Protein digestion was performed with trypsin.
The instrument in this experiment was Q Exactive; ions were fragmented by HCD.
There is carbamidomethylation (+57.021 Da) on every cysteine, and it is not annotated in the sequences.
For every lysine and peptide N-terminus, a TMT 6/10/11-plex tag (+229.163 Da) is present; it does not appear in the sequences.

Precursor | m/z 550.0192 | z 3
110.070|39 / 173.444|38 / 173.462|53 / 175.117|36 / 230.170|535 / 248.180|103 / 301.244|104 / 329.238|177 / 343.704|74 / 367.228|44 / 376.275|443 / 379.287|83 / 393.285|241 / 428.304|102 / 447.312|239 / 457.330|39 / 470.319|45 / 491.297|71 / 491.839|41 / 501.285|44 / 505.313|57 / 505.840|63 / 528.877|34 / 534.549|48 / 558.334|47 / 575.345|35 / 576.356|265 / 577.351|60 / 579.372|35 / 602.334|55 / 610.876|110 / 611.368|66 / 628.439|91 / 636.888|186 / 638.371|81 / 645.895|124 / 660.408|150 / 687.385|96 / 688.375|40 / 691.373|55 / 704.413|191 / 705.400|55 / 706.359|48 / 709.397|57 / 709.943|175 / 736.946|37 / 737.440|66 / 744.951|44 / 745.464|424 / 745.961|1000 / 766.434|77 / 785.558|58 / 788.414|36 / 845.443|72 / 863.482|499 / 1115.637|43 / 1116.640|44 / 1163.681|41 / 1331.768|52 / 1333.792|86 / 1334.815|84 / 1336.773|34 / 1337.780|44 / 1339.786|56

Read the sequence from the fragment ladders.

The precursor ion (m/z 550.0192, charge 3+) has a neutral mass of 1647.036 Da.

Start at 19.018 (water plus a proton) and follow the y series from the C-terminus:
y1 376.275: +357.257 = K(+229.16)
y2 491.297: +115.022 = D
y3 638.371: +147.074 = F
y4 709.397: +71.026 = A
y5 766.434: +57.037 = G
y6 863.482: +97.048 = P
Whole peptide (MH+) minus the last y ion: 784.56 = an open gap

b series, N-terminal residue first, counted from a proton (1.007):
b1 329.238: +328.231 = V with the terminal +229.16
b2 428.304: +99.066 = V
b3 785.558: +357.254 = K(+229.16)

Peptide match VVKPGAFDK; calc. mass 1647.033 Da.

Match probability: 99%
Peak assignments: 376.275 -> y1 +K | 491.297 -> y2 +D | 638.371 -> y3 +F | 709.397 -> y4 +A | 766.434 -> y5 +G | 863.482 -> y6 +P | 610.876 -> y7++ +K | 660.408 -> y8++ +V | 329.238 -> b1 +V | 428.304 -> b2 +V | 785.558 -> b3 +K | 393.285 -> b3++ | 470.319 -> b5++ +PG | 505.840 -> b6++ +A | 579.372 -> b7++ +F | 636.888 -> b8++ +D | 301.244 -> a1 | 230.170 -> tag ion